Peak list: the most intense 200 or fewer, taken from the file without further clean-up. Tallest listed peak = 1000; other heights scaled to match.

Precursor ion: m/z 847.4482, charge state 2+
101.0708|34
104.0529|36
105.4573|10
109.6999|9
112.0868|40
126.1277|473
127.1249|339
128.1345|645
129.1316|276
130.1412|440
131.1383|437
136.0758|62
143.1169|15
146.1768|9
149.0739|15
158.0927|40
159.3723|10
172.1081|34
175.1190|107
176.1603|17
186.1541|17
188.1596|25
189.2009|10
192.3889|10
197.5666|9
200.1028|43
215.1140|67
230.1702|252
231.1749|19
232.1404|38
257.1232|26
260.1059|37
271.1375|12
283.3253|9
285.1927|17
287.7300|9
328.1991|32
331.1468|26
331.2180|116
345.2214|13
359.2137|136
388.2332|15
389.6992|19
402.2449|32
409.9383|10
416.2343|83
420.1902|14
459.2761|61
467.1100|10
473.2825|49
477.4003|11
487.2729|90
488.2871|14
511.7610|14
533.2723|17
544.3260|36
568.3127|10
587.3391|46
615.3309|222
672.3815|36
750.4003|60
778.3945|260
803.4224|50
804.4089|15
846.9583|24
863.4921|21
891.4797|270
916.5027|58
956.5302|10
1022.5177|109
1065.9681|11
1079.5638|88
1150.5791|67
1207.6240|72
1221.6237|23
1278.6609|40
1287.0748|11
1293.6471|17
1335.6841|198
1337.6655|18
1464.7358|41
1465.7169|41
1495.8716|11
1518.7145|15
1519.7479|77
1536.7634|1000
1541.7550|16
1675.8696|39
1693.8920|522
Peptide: (+229.16)-EGAQYLMQAAGLGR
Assignment confidence: confident
Mods: a TMT 6/10/11-plex tag on the N-terminus; Formula: C70[13C]4H121N20[15N]O22S; Theoretical neutral mass: 1692.8820 Da; Protein: Solute carrier family 12 member 2 (Slc12a2, P55012); Position in protein: 858-871; Measured neutral mass: 1692.882 Da
Annotated peaks: y1 (175.12), y2 (232.14), y3 (345.22), y4 (402.24), y5 (473.28), y6 (544.33), y7 (672.38), y8 (803.42), y9 (916.50), y10 (1079.56), y11 (1207.62), y12 (1278.66), y13 (1335.68), b1 (359.21), b2 (416.23), b3 (487.27), b4 (615.33), b5 (778.39), b6 (891.48), b7 (1022.52), b8 (1150.58), b9 (1221.62), y1-NH3 (158.09), y2-NH3 (215.11), y3-NH3 (328.20), a1 (331.22), a2 (388.23), a3 (459.28), a4 (587.34), a5 (750.40), precursor (1693.89), AQ-CO internal (172.11), AQ internal (200.10), GAQ internal (257.12), MQ internal (260.11), QAA internal (271.14), GAQY internal (420.19), Imm-Q (101.07), Imm-M (104.05), Imm-R-NH3 (112.09), Imm-Y (136.08), tag ion (230.17), reporter ion (126.13), reporter ion (127.12), reporter ion (128.13), reporter ion (129.13), reporter ion (130.14), reporter ion (131.14), tag ion 13C (231.17)

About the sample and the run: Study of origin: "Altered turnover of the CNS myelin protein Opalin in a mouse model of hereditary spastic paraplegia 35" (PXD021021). The biological material was derived from Mus musculus. The sample: material: brain myelin; mixed conditions: wild type and FA2H knockout at 6, 13 and 17 months. The proteins underwent trypsin digestion. Run on LTQ Orbitrap Velos. Fragment peaks have been charge-reduced to 1+ wherever their charge could be determined.